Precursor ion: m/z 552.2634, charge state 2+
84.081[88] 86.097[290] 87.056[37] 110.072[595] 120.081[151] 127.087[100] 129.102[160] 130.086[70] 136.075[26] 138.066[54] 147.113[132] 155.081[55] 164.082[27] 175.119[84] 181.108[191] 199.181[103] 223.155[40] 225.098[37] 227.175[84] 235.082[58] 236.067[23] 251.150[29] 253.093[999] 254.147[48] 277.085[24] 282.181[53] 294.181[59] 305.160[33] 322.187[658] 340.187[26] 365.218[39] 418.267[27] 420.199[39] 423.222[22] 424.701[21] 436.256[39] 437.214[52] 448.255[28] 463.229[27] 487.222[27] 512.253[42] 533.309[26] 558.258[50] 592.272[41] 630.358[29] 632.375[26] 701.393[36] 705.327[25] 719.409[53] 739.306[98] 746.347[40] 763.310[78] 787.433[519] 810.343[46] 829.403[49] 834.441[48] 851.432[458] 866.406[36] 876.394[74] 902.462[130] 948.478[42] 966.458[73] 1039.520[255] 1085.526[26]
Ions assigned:
147.113 y_1 +K
294.181 y_2 +F
365.218 y_3 +A
512.253 y_4 +M[Oxidation]
851.432 y_7 +PLE
966.458 y_8 +D
253.093 b_2 +HD
463.229 b_4 +PL
592.272 b_5 +E
739.306 b_6 +M[Oxidation]
810.343 b_7 +A
129.102 y_1-H2O
130.086 y_1-NH3
448.255 y_4-CH4SO
787.433 y_7-CH4SO
902.462 y_8-CH4SO
235.082 b_2-H2O
746.347 b_7-CH4SO
225.098 a_2
277.085 EM[Oxidation] internal
340.187 PLE internal
487.222 PLEM[Oxidation] internal
558.258 PLEM[Oxidation]A internal
705.327 PLEM[Oxidation]AF internal
84.081 imm K-NH3
86.097 imm L/I
110.072 imm H
120.081 imm F
Top hit: HDPLEM[Oxidation]AFK (0.99)
Chemical formula: C49H74N12O15S; Error: +0.5 ppm; Bonds covered: 7 of 8; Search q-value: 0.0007; Organism: Candidatus Nitrosocaldus; Order not fixed by the main ion series: P3-L4

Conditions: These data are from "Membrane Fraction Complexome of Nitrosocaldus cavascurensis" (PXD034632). The sample was taken from Candidatus Nitrosocaldus cavascurensis. The study investigates the subunit composition of the archaeal ammonia monooxygenase (AMO) complex using blue-native PAGE complexome profiling of membrane protein complexes. This dataset covers the thermophilic ammonia-oxidizing archaeon Nitrosocaldus cavascurensis, grown as a bioreactor batch culture; selected gel bands from one membrane preparation were analysed by mass spectrometry. The sample: material: cell membrane fraction; medium: freshwater medium with 1 mM ammonium chloride and 1 mM pyruvate; setting: bioreactor batch culture at 68 °C, pH 7.0; extract: n-dodecyl-beta-D-maltoside solubilized membrane proteins, blue-native PAGE gel bands. Peptides were generated by digestion with trypsin. Instrument for these spectra: Q Exactive HF. The peak lists were processed by MaxQuant, which moves fragments of known charge to their 1+ m/z.